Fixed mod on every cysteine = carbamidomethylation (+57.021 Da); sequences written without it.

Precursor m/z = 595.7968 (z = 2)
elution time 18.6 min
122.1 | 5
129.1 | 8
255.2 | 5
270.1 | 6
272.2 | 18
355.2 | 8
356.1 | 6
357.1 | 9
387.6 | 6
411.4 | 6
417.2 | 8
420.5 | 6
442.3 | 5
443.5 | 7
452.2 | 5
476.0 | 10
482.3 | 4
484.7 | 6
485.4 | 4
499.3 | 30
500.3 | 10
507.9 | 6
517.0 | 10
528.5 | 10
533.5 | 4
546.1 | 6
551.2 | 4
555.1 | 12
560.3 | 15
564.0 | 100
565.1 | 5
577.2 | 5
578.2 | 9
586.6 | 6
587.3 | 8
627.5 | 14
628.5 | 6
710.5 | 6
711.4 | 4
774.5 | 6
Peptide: ASEEM[Oxidation]KGAVPR, almost certain, 99%
PTMs: oxidation on M5
Chemical formula: C48H83N15O18S
Bonds covered: 7 of 10
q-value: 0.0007
Residues whose order the peaks leave open: A8-V9, P10-R11
Identified fragments: y2-NH3 255.2 | b3-H2O 270.1 | y2 272.2 | b4 417.2 | y4 442.3 | y5-NH3 482.3 | y5 499.3 | y5 M+1 500.3 | y9²⁺ 517.0 | y10²⁺ 560.3 | y6 627.5 | y6 M+1 628.5 | y7 774.5

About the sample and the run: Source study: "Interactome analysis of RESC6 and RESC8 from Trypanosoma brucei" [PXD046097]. Source species: Trypanosoma brucei. Biotin labelling (100 µM, 20 min), mitochondrial isolation, streptavidin bead pulldown, SDS-aided on-bead precipitation and trypsin digestion; nano-LC on a 65 cm CSH C18 column, Orbitrap Fusion Lumos, DDA with HCD and ion trap MS2. Sample conditions: strain: procyclic form 29-13; material: mitochondrial extract; extract: streptavidin pulldown of biotinylated proteins; genotype: parental (no TurboID). Proteins were proteolysed with trypsin. How were the spectra acquired? On Orbitrap Fusion Lumos, using HCD. Expect fragment mass errors of up to 0.5 m/z.